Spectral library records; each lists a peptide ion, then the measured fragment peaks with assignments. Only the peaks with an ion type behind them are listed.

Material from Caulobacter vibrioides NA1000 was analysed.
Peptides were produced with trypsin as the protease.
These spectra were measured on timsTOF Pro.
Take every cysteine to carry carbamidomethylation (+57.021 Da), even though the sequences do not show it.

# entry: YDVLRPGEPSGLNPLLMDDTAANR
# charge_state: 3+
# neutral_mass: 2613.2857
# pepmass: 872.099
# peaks
279.0972 (3) = b2
289.1575 (5) = y2
360.2015 (13) = y3
469.2390 (3) = internal PSGLN
647.3077 (25) = y6
647.3550 (5) = b5
665.8234 (15) = y12^2
739.8808 (4) = b14-NH3^2
748.3922 (6) = b14^2
748.8884 (8) = b14^2 13C
762.3380 (42) = y7
866.0946 (27) = precursor-H2O^3
893.3816 (53) = y8
926.9819 (4) = b17^2
930.4704 (14) = b8
984.5062 (4) = b18^2
1006.4570 (47) = y9
1119.5466 (4) = y10
1216.6022 (100) = y11
1284.6649 (5) = b12
1380.6799 (6) = b13-H2O
1398.6991 (32) = b13
1608.8370 (24) = b15
1684.8376 (15) = y16
1721.9241 (33) = b16
$$$$
P(correct): 99%

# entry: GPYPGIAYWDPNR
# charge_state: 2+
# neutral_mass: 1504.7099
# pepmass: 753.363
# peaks
290.1447 (12) = a3
318.1483 (7) = b3
386.2141 (43) = y3
501.2433 (10) = y4
502.2699 (5) = internal PGIAY
557.3088 (18) = a6
585.3065 (29) = b6
656.3514 (8) = b7
676.3251 (14) = y11^2
676.8235 (15) = y11^2 13C
687.3202 (16) = y5
850.3769 (17) = y6
921.4225 (61) = y7
1034.5100 (8) = y8
1091.5319 (21) = y9
1188.5800 (100) = y10
1505.7119 (65) = precursor
$$$$
P(correct): 99%